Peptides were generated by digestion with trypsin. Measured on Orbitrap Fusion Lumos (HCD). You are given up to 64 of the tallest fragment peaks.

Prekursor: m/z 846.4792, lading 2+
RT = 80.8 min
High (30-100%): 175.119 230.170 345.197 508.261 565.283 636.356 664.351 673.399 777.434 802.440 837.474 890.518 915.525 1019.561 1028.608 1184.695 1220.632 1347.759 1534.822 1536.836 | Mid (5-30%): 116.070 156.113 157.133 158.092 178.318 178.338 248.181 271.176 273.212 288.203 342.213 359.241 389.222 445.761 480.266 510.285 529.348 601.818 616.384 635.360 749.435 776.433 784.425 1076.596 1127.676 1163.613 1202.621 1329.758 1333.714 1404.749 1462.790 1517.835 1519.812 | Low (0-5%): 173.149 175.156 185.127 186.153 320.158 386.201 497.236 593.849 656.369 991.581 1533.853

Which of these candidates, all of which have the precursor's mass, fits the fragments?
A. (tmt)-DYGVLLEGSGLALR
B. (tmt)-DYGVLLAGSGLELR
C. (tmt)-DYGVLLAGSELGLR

Answer A: (tmt)-DYGVLLEGSGLALR. Matching b and y ions: 24 for A, 16 for B and 16 for C.

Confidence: 0.99
Explained peaks: int LA-CO (157.133), y(1)-NH3 (158.092), y(1) (175.119), int LA (185.127), cleaved tag (230.170), y(2)-NH3 (271.176), y(2) (288.203), int YGV (320.158), y(3)-NH3 (342.213), b(1) (345.197), y(3) (359.241), a(2) (480.266), b(2) (508.261), y(5) (529.348), b(3) (565.283), y(6) (616.384), a(4) (636.356), y(7)-NH3 (656.369), b(4) (664.351), y(7) (673.399), a(5) (749.435), b(5) (777.434), y(8)-H2O (784.425), y(8) (802.440), precursor-H2O(2+) (837.474), b(6) (890.518), y(9) (915.525), b(7) (1019.561), y(10) (1028.608), y(11) (1127.676), b(9) (1163.613), y(12) (1184.695), b(10)-H2O (1202.621), b(10) (1220.632), y(13)-H2O (1329.758), b(11) (1333.714), y(13) (1347.759), b(12) (1404.749), b(13) (1517.835)